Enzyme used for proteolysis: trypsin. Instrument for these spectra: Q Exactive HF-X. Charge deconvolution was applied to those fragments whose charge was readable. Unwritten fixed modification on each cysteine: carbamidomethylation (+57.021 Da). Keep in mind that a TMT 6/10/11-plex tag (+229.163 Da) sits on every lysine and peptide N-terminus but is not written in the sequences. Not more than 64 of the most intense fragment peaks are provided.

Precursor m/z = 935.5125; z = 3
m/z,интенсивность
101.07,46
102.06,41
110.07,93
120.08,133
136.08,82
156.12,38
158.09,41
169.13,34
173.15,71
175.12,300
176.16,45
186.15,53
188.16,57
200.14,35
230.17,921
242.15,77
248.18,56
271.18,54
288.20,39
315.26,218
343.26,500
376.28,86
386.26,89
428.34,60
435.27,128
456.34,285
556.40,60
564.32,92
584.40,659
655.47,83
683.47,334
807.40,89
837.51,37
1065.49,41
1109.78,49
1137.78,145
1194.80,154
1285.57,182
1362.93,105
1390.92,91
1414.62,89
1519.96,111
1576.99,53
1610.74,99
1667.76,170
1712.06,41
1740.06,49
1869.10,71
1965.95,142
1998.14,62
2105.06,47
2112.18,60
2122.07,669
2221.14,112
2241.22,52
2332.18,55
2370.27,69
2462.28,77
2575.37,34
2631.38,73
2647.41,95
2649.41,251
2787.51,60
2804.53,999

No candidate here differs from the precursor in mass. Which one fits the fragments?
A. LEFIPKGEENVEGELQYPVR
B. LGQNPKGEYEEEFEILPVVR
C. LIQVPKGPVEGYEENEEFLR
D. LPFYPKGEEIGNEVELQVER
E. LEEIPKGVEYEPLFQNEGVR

Candidate C: LIQVPKGPVEGYEENEEFLR. The b and y ions that match come to 3 for A, 3 for B, 28 for C, 3 for D and 3 for E.

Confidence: 0.99
Annotation: 2804.53 p, 230.17 whole tag, 2122.07 y16, 584.40 b3, 343.26 b1, 683.47 b4, 175.12 y1, 456.34 b2, 315.26 a1, 1285.57 y10, 1667.76 y14, 1194.80 b7, 1137.78 b6, 120.08 F immonium, 435.27 y3, 2221.14 y17, 1519.96 b10, 1362.93 a9, 1610.74 y13, 564.32 y4, 1390.92 b9, 1414.62 y11, 807.40 y6, 655.47 a4, 136.08 Y immonium, 2462.28 y19, 242.15 int. IQ, 1869.10 b13, 2370.27 b17, 1998.14 b14, 2112.18 b15, 428.34 a2, 556.40 a3, 2332.18 y18-NH3, 271.18 y2-NH3, 1576.99 b11, 2241.22 b16, 1740.06 b12, 1109.78 a6, 2105.06 y16-NH3, 101.07 Q immonium, 102.06 E immonium, 158.09 y1-NH3, 1065.49 y8, 1712.06 a12, 288.20 y2, 837.51 int. PKGPVE